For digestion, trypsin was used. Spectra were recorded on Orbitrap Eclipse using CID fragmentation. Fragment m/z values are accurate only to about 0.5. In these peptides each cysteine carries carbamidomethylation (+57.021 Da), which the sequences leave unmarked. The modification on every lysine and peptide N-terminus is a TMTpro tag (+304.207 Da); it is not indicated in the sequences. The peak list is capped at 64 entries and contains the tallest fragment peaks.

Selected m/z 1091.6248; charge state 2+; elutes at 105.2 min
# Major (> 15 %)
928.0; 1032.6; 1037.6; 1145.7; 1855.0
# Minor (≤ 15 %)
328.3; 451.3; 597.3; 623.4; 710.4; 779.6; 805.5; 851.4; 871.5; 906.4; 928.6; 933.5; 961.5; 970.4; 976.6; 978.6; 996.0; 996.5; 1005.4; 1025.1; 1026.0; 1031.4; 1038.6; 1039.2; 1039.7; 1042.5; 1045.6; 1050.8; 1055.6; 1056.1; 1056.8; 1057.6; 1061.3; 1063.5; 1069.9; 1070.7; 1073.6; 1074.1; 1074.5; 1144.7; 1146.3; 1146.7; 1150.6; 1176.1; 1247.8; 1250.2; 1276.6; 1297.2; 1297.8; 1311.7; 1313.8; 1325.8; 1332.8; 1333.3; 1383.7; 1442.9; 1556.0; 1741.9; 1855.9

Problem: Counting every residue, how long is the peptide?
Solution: It contains 18 residues.

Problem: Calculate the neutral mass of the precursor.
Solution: Taking the proton mass 1.00728 off the m/z and then multiplying by 2 gives 2181.235 Da.

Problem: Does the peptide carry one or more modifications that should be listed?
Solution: Nope.

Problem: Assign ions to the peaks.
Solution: y3 (328.3); b5 (805.5); y8-18 (851.4); b6 (933.5); b7 (1032.6); y10 (1037.6); y10 13C (1038.6); b8 (1145.7); y11 (1150.6); b10 (1313.8); b11 (1442.9); b12 (1556.0); b14 (1741.9); b15 (1855.0); b15 13C (1855.9)

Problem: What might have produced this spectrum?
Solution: TGDQVQVIPAELGELPVL
Confidence: very likely

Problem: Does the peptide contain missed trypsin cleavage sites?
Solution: The peptide contains none.

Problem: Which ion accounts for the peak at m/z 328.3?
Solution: The m/z 328.3 peak is y3, meaning the last 3 residues (PVL), charge 1+.

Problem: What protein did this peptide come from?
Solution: cAMP-binding proteins-catabolite gene activator and regulatory subunit of cAMP-dependent protein kinase (KY5_5379, A0A291QFU9), residues 78 to 95.

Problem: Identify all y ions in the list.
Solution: y3, y10 and y11.